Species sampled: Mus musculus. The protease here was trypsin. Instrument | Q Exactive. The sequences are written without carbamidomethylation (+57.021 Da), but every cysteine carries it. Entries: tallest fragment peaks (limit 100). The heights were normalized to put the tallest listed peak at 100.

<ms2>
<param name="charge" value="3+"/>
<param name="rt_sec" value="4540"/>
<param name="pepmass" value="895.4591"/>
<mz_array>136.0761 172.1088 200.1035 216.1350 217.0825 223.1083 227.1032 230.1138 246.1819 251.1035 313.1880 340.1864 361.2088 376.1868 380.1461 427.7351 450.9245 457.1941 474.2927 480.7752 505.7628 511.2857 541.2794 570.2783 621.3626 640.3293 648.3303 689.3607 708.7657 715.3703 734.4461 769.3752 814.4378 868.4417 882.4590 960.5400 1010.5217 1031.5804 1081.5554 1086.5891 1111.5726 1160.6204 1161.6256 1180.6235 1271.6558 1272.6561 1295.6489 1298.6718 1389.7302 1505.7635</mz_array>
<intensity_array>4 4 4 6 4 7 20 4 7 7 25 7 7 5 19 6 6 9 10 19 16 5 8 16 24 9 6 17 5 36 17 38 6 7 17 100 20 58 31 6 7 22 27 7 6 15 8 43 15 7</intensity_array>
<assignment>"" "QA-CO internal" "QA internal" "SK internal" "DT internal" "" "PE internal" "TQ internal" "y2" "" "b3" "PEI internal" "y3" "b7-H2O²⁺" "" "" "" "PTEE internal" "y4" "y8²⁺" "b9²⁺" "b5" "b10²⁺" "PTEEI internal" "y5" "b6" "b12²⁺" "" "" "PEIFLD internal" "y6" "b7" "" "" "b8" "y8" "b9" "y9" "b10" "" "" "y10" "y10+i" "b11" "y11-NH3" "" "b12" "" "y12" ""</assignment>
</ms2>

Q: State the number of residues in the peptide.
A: 24 amino acid residues.

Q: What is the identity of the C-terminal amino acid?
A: Lysine, written K.

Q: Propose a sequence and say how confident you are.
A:
1. PSKPTEEIQAVDTQEAPEIFLDVK	99%

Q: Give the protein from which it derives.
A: Titin (Ttn, A2ASS6), residues 15461 to 15484.

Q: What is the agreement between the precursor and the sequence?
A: The mass error is -1.4 ppm, as the calculated m/z is 895.4604.